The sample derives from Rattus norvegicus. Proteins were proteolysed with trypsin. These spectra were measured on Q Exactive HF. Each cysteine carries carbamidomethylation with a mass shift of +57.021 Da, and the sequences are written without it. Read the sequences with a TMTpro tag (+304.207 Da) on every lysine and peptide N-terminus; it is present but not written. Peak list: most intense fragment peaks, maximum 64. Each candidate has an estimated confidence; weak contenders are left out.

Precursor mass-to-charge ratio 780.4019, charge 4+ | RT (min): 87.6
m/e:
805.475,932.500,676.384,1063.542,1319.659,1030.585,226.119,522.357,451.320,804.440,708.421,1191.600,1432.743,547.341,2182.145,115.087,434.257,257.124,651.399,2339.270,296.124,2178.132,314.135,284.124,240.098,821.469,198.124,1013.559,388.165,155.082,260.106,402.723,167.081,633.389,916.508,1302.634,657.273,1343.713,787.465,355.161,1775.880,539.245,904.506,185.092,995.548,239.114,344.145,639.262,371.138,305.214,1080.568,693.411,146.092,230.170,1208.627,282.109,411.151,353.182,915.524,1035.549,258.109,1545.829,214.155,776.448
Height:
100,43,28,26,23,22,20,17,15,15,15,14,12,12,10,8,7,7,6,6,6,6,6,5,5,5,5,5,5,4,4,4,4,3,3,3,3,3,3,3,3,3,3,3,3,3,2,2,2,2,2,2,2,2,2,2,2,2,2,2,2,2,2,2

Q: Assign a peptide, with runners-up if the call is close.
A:
1. ELEQQMQQILDDPSEPQPGEAK (prob. 99%)

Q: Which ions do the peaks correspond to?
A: internal PG = 155.082 | internal PS-H2O = 167.081 | internal PS = 185.092 | internal PQ-CO = 198.124 | internal PQ = 226.119 | internal EQ-H2O = 240.098 | internal QQ = 257.124 | internal EQ = 258.109 | internal QM = 260.106 | internal PGE = 284.124 | internal PSE-H2O = 296.124 | tag ion = 305.214 | internal PSE = 314.135 | internal LDD = 344.145 | internal EPQ = 355.161 | internal QQM = 388.165 | b1+ = 434.257 | y1+ = 451.320 | y2+ = 522.357 | internal PSEPQ = 539.245 | b2+ = 547.341 | y3-H2O+ = 633.389 | y3+ = 651.399 | b3+ = 676.384 | y4+ = 708.421 | a4+ = 776.448 | y5-H2O+ = 787.465 | b4+ = 804.440 | y5+ = 805.475 | a5+ = 904.506 | y6-H2O+ = 915.524 | y6-NH3+ = 916.508 | b5+ = 932.500 | y7-NH3+ = 1013.559 | y7+ = 1030.585 | a6+ = 1035.549 | b6+ = 1063.542 | b7+ = 1191.600 | b8-NH3+ = 1302.634 | b8+ = 1319.659 | y10+ = 1343.713 | b9+ = 1432.743 | b10+ = 1545.829 | b12+ = 1775.880

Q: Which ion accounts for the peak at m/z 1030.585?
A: The identity of the m/z 1030.585 peak is y7+: the last 7 residues (PQPGEAK), charge 1+.

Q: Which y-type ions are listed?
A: y1, y2, y3, y4, y5, y7 and y10.

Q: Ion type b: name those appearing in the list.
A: b1, b2, b3, b4, b5, b6, b7, b8, b9, b10 and b12.